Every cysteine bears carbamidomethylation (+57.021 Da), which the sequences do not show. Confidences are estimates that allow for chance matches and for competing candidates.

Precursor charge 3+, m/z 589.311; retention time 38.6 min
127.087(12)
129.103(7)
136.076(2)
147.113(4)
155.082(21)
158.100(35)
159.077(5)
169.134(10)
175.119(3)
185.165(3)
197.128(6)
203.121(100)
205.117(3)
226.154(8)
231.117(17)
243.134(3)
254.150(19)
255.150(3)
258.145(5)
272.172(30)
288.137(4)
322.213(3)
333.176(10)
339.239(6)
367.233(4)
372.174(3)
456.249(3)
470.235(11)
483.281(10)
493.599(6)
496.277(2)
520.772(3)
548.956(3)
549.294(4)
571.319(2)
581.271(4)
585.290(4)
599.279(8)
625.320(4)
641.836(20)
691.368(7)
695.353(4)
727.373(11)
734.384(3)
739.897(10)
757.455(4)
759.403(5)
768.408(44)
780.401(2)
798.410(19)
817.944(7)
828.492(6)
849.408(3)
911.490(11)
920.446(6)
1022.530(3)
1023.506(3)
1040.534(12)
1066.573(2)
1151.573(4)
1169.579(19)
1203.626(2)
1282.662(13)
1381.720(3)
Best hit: MVGPVLEEIAKEHGEK
Confidence in the match: confident, 99%
Elemental formula: C77H128N20O25S
Calculated monoisotopic mass: 1764.9080 Da
Explained intensity: 74%
Cleavages seen: 14 of 15
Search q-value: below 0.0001
Precursor neutral mass: 1764.911 Da
Fragment ions: 127.087 int. GP-CO; 129.103 y1-H2O; 147.113 y1; 155.082 int. GP; 169.134 int. PV-CO; 197.128 int. PV; 203.121 a2; 231.117 b2; 243.134 int. LE; 254.150 int. VGP; 258.145 y2-H2O; 288.137 b3; 333.176 y3; 367.233 int. GPVL; 372.174 int. LEE; 456.249 y8²⁺; 470.235 y4; 493.599 y13³⁺; 520.772 y9²⁺; 581.271 y5-H2O; 585.290 y10²⁺; 599.279 y5; 641.836 y11²⁺; 691.368 y12²⁺; 727.373 y6; 739.897 y13²⁺; 759.403 y14-H2O²⁺; 768.408 y14²⁺; 780.401 y7-H2O; 798.410 y7; 817.944 y15²⁺; 911.490 y8; 1022.530 y9-H2O; 1023.506 y9-NH3; 1040.534 y9; 1151.573 y10-H2O; 1169.579 y10; 1282.662 y11; 1381.720 y12

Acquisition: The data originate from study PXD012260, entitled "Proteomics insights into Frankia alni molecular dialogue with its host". Sample species: Frankia alni ACN14a. Recorded for this sample: strain: ACN14a. The protein sample was treated with trypsin for digestion. Data were collected on Q Exactive.